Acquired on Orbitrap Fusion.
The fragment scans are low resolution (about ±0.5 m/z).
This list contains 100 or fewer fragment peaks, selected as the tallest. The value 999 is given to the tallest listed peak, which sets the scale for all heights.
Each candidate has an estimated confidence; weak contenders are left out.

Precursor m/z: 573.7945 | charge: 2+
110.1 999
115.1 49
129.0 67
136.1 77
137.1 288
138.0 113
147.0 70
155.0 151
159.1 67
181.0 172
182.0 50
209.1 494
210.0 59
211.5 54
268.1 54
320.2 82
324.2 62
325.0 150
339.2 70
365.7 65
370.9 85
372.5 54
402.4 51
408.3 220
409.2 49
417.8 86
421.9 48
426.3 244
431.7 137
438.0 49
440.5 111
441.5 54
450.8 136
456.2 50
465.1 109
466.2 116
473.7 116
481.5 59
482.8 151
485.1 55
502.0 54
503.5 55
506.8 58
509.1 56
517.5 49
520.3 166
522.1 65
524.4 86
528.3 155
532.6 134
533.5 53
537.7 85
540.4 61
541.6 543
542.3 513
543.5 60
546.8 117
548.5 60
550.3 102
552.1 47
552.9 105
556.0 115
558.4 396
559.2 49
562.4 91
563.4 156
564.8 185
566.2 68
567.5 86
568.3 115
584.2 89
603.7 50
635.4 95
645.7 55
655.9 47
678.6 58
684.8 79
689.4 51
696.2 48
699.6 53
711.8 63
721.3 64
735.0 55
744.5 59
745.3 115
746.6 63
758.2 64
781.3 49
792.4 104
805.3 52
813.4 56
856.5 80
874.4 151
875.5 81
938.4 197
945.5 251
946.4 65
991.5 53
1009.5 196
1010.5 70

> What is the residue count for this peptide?
Residues: 10.

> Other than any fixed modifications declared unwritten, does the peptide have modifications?
Yes. To be listed: oxidation on M4 and a heavy SILAC label on K10.

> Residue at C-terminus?
Lysine, symbol K.

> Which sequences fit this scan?
#1 HAEM(+15.99)VHTGLK(+8.01), probability 0.99

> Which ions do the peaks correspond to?
155.0: y1, 268.1: y2, 325.0: y3, 426.3: y4, 563.4: y5, 938.4: y8, 1009.5: y9, 209.1: b2, 485.1: b4, 584.2: b5, 721.3: b6, 137.1: y1-H2O, 792.4: y7-NH3, 991.5: y9-H2O, 320.2: b3-H2O, 566.2: b5-H2O, 181.0: a2, 564.8: precursor-H2O²⁺, 1010.5: y9 M+1

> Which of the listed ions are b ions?
b2, b4, b5 and b6.

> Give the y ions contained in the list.
y1, y2, y3, y4, y5, y8 and y9.

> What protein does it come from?
Adenylyl cyclase-associated protein 1 (CAP1, Q01518), residues 72 to 81.